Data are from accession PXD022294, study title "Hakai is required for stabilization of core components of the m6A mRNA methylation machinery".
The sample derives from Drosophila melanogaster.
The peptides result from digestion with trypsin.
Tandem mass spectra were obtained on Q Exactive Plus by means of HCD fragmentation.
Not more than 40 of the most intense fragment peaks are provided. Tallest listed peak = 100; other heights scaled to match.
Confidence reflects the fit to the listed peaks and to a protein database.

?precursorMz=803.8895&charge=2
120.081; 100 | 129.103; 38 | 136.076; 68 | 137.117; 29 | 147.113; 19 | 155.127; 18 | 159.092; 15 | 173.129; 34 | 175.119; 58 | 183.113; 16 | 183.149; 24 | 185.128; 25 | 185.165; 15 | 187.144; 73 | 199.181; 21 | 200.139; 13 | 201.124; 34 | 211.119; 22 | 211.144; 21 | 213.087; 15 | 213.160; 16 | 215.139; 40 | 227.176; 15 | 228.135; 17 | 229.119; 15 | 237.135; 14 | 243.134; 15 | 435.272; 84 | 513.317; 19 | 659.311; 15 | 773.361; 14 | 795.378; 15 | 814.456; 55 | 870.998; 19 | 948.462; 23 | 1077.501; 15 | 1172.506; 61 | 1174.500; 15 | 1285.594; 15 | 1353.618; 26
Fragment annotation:
imm(F) 120.081
y_3 435.272
b_9 1172.506
y_1 175.119
y_10 1353.618
y_7 948.462
b_10 1285.594
precursor-17(2+) 795.378
y_8 1077.501
b_5 659.311
b_2-17 237.135
Assignment: (+26)-ARFEELC(nem)GDLFR
Posterior probability: 0.65
Measured neutral mass: 1605.764 Da